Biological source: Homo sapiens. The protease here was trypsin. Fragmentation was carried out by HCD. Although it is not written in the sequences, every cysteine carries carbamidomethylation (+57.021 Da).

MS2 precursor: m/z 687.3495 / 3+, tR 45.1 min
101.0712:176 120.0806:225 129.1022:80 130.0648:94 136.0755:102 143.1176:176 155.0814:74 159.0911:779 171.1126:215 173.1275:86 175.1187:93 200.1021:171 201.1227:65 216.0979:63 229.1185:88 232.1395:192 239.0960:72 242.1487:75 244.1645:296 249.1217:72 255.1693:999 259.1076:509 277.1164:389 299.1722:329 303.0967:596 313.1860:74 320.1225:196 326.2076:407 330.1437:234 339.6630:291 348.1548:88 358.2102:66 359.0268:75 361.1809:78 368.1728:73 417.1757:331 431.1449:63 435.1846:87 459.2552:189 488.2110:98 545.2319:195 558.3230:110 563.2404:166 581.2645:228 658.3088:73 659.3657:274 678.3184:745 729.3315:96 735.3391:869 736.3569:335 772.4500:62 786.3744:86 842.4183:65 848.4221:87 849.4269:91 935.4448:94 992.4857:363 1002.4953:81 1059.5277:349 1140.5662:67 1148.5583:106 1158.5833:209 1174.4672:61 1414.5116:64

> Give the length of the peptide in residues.
Residues: 20.

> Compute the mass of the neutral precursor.
It is 2059.027 Da, since (m/z − 1.00728) × 3 gives that value.

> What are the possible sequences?
[Acetyl]-LVAQLDTEGVGSLGPGYEGR, near certain

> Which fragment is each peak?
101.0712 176 immonium Q
120.0806 225 unknown
129.1022 80 unknown
130.0648 94 unknown
136.0755 102 immonium Y
143.1176 176 unknown
155.0814 74 unknown
159.0911 779 unknown
171.1126 215 unknown
173.1275 86 unknown
175.1187 93 y1
200.1021 171 unknown
201.1227 65 unknown
216.0979 63 unknown
229.1185 88 unknown
232.1395 192 y2
239.0960 72 unknown
242.1487 75 unknown
244.1645 296 unknown
249.1217 72 unknown
255.1693 999 b2
259.1076 509 unknown
277.1164 389 unknown
299.1722 329 int. VAQ
303.0967 596 unknown
313.1860 74 int. AQL
320.1225 196 unknown
326.2076 407 b3
330.1437 234 unknown
339.6630 291 y6++
348.1548 88 unknown
358.2102 66 unknown
359.0268 75 unknown
361.1809 78 y3
368.1728 73 y7++
417.1757 331 unknown
431.1449 63 unknown
435.1846 87 unknown
459.2552 189 unknown
488.2110 98 unknown
545.2319 195 unknown
558.3230 110 unknown
563.2404 166 unknown
581.2645 228 y5
658.3088 73 unknown
659.3657 274 unknown
678.3184 745 y6
729.3315 96 unknown
735.3391 869 y7
736.3569 335 unknown
772.4500 62 unknown
786.3744 86 unknown
842.4183 65 unknown
848.4221 87 y8
849.4269 91 y8 13C
935.4448 94 unknown
992.4857 363 unknown
1002.4953 81 unknown
1059.5277 349 unknown
1140.5662 67 unknown
1148.5583 106 y12
1158.5833 209 unknown
1174.4672 61 unknown
1414.5116 64 unknown

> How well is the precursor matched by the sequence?
The theoretical value, m/z 687.3480, yields a relative error of +2.2 ppm.

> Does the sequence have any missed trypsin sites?
Zero missed sites.